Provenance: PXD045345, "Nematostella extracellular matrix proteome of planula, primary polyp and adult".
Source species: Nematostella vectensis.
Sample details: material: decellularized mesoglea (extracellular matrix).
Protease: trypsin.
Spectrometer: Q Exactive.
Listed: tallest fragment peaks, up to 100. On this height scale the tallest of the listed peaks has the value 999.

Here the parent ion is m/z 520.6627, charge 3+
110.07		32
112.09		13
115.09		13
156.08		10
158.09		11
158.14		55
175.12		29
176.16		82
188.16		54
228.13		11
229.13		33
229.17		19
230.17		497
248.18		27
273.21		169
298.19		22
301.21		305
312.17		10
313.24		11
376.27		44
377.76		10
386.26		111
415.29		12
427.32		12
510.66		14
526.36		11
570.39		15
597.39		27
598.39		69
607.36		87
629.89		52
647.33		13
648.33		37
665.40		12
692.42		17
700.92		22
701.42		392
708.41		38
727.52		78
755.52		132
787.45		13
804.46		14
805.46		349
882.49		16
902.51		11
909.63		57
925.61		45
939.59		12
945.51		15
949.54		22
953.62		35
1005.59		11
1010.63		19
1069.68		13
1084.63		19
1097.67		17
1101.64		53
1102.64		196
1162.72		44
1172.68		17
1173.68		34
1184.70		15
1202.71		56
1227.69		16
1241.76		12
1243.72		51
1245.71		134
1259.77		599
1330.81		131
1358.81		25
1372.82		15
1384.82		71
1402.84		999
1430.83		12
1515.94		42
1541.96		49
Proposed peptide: [TMT6plex]-APK[TMT6plex]PTGSSK[TMT6plex]
Assignment confidence: confident
PTMs: a TMT 6/10/11-plex tag on the N-terminus, a TMT 6/10/11-plex tag on K3 and a TMT 6/10/11-plex tag on K9
Monoisotopic mass: 1558.9651 Da
Error: +0.7 ppm
Matched intensity: 42%
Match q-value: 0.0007
Protein: Serine/threonine protein phosphatase 2A regulatory subunit (NEMVEDRAFT_v1g220177, A7SZY8)
Residues: 10-18
Protein's organism: Nematostella vectensis
Neutral mass: 1558.966 Da
Peaks accounted for:
- y1, 376.27
- y4, 607.36
- y5, 708.41
- y6, 805.46
- y7, 1162.72
- y8, 1259.77
- b1, 301.21
- b3, 755.52
- b5, 953.62
- b6, 1010.63
- b7, 1097.67
- b8, 1184.70
- y6-18, 787.45
- y8-18, 1241.76
- a1, 273.21
- a3, 727.52
- a7, 1069.68
- intact tag, 230.17